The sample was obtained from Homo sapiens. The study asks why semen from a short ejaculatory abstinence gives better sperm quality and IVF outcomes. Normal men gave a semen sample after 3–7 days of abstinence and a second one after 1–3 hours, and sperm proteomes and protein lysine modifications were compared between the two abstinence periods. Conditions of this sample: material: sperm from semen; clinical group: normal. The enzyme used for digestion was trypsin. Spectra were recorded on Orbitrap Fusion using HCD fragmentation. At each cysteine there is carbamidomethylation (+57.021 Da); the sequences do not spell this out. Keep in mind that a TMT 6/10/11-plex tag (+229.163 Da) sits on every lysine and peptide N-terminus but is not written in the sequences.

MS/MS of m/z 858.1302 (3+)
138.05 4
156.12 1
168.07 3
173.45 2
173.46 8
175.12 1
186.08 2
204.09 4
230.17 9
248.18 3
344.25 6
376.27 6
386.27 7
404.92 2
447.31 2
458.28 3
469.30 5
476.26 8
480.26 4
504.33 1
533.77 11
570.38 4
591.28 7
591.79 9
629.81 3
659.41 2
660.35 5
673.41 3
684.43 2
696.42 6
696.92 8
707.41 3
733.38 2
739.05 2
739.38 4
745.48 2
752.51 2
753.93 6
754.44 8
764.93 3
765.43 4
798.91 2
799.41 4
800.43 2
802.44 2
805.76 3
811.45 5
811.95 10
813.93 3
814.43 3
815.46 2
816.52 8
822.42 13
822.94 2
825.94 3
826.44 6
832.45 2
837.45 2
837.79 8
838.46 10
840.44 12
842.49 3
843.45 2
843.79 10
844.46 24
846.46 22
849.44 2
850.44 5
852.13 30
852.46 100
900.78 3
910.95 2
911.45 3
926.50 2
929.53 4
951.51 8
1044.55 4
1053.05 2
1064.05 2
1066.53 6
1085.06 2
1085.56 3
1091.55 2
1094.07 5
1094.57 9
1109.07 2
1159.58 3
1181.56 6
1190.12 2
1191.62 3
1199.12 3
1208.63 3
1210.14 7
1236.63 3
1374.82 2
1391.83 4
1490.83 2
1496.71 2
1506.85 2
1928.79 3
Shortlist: no confident match
Precursor neutral mass: 2571.369 Da